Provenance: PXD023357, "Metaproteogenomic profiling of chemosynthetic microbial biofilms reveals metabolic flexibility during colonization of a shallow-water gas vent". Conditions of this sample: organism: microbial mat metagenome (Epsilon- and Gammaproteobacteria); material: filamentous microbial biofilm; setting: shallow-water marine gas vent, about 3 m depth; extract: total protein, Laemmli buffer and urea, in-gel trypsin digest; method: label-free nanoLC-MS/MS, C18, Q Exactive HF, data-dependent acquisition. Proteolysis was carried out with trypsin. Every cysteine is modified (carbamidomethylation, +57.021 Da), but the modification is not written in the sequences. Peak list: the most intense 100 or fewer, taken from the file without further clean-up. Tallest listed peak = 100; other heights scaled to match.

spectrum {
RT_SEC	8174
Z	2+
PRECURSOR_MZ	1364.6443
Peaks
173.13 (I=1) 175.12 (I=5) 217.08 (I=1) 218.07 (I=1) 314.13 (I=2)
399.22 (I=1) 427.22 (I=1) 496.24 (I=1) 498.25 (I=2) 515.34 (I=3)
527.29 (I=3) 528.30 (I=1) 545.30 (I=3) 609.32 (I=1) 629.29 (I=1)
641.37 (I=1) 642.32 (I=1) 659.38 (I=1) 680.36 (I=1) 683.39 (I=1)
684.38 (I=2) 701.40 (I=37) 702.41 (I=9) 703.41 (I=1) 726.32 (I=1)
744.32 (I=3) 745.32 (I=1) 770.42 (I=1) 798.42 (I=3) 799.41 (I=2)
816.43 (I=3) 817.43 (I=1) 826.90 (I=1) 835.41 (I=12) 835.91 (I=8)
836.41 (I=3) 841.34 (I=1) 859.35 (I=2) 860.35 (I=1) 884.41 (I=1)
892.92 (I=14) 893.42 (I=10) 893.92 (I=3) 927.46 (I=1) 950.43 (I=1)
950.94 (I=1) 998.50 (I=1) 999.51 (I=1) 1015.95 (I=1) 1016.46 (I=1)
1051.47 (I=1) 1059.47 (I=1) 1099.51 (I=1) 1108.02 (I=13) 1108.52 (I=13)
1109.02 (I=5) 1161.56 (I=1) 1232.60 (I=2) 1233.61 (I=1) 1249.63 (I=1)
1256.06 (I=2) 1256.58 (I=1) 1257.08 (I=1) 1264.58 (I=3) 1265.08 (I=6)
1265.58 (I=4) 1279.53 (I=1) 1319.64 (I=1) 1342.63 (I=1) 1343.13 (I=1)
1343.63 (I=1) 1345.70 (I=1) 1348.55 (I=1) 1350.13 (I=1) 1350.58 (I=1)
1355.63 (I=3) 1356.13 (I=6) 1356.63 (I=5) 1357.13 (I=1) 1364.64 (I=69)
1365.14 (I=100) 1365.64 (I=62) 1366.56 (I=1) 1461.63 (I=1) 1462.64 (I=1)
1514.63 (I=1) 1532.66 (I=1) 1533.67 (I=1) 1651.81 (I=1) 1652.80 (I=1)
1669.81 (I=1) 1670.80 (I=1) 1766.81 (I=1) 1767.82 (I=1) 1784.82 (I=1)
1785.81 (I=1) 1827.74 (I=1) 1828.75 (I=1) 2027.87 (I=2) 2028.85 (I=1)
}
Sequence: SIPVDLAM[+15.9949]DDCFVAYAQN[+0.9840]GEALRR - fairly high
Modifications: oxidation on M8 and deamidation on N18 | Chemical formula: C116H182N32O40S2 | Error: +4.0 ppm | Matched intensity: 72% | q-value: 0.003 | Measured neutral mass: 2727.274 Da | Residues whose order the peaks leave open: S1-I2, P3-V13, A14-Q17, G19-E20, A21-R23
Explained peaks: 175.12 [y1 +R] | 515.34 [y4 +ALR] | 701.40 [y6 +GE] | 816.43 [y7 +N[+0.9840]] | 1249.63 [y11] | 1264.58 [y22++] | 2027.87 [b18] | 683.39 [y6-H2O] | 684.38 [y6-NH3] | 798.42 [y7-H2O] | 799.41 [y7-NH3] | 927.46 [y8-NH3] | 998.50 [y9-NH3] | 1161.56 [y10-NH3] | 1232.60 [y11-NH3] | 1256.06 [y22-NH3++] | 1461.63 [b13-H2O] | 1532.66 [b14-H2O] | 173.13 [a2] | 1355.63 [prec-H2O++] | 1356.13 [prec-NH3++] | 1364.64 [prec++] | 399.22 [VDLA internal] | 702.41 [y6 iso1] | 703.41 [y6 iso2] | 817.43 [y7 iso1] | 999.51 [y9-NH3 iso1] | 1233.61 [y11-NH3 iso1] | 1256.58 [y22-NH3++ iso1] | 1257.08 [y22-NH3++ iso2] | 1265.08 [y22++ iso1] | 1265.58 [y22++ iso2] | 1356.63 [prec-NH3++ iso1] | 1357.13 [prec-NH3++ iso2] | 1365.14 [prec++ iso1] | 1365.64 [prec++ iso2] | 1462.64 [b13-H2O iso1] | 1533.67 [b14-H2O iso1]